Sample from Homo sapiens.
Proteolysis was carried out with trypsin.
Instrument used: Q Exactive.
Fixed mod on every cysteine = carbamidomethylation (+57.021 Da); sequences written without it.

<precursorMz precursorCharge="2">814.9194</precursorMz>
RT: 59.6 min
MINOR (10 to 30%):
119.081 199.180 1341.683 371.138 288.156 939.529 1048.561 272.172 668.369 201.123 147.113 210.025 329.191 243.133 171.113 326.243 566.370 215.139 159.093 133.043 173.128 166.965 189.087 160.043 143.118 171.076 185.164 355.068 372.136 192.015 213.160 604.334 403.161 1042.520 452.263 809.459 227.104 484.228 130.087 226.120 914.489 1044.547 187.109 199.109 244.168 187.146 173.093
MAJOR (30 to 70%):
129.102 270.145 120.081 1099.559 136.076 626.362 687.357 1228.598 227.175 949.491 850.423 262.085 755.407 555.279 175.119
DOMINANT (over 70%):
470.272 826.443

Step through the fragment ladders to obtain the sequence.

The precursor has m/z 814.9194 and charge 2+, which gives a neutral mass of 1627.824 Da.

y series from the C-terminal end, starting value H2O + H+ (19.018):
y1 175.119: +156.101 = R
y2 272.172: +97.053 = P
y4 470.272: +198.100 = a gap (could be P + T, in either order)
y? 626.362: +156.090 = a gap (could be R, or G + V, in either order)
y? 755.407: +129.045 = E
y? 826.443: +71.036 = A
y? 939.529: +113.086 = L/I
y? 1099.559: +160.030 = C(+57.02)
y? 1228.598: +129.039 = E
y? 1341.683: +113.085 = L/I
Remaining mass between the last y ion and MH+: 287.15 = a gap (could be M + R, in either order)

The b series goes from the N-terminus, and its starting value is a proton (1.007):
b2 189.087: +188.080 = a gap (could be G + M, or S + T, in either order)
b3 288.156: +99.069 = V

These steps get as far as {188.080}VLECLAE{156.090}{198.100}PR, leaving the gaps open. Any L could be I.

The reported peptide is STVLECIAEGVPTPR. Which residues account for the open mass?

ST accounts for the 188.080 gap (calc. 188.080).
GV accounts for the 156.090 gap (calc. 156.090).
PT accounts for the 198.100 gap (calc. 198.100).
Calculated mass 1627.824 Da; observed 1627.824 Da.

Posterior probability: 99%
Assigned peaks: 133.04: immonium C(cam), 171.08: b2-18, 175.12: y1, 189.09: b2, 270.15: b3-18, 272.17: y2, 288.16: b3, 452.26: y4-18, 470.27: y4, 626.36: y6, 755.41: y7, 826.44: y8, 939.53: y9, 1099.56: y10, 1228.60: y11, 1341.68: y12